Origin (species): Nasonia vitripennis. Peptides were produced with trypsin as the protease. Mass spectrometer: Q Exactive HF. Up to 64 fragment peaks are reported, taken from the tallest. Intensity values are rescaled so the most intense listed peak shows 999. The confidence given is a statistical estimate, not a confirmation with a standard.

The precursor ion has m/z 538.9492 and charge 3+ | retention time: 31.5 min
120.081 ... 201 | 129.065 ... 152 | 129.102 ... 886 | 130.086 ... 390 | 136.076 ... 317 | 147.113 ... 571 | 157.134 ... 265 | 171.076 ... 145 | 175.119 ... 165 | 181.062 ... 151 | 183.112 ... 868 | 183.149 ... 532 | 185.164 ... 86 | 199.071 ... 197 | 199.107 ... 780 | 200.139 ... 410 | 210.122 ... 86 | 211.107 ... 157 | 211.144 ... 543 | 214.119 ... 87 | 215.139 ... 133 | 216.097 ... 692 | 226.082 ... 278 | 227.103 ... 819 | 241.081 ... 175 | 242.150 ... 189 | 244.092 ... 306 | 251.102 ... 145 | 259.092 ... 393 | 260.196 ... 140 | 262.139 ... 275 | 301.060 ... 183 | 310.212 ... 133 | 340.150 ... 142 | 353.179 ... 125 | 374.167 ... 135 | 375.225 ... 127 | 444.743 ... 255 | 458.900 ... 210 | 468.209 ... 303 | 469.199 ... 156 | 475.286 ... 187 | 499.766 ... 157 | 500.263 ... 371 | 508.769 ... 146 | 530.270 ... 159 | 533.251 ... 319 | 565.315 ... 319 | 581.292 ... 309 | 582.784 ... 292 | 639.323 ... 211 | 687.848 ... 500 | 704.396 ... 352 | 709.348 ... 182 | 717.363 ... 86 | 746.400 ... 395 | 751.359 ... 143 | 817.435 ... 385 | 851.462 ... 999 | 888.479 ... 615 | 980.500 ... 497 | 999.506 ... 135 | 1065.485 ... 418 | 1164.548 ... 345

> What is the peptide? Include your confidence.
QVEELQAANEKLDK, 99%

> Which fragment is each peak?
y1-H2O at 129.102, y1-NH3 at 130.086, y1 at 147.113, a2 at 200.139, b2-H2O at 210.122, b2-NH3 at 211.107, y2 at 262.139, b3-NH3 at 340.150, y3 at 375.225, y8++ at 444.743, b4-H2O at 468.209, b4-NH3 at 469.199, y9-H2O++ at 499.766, y9-NH3++ at 500.263, y9++ at 508.769, y10++ at 565.315, b5-H2O at 581.292, b6-H2O at 709.348, y6 at 746.400, y7 at 817.435, y8 at 888.479, y9-NH3 at 999.506

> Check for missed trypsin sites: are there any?
1 missed: after K11.

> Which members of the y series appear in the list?
y1, y2, y3, y6, y7, y8, y9 and y10.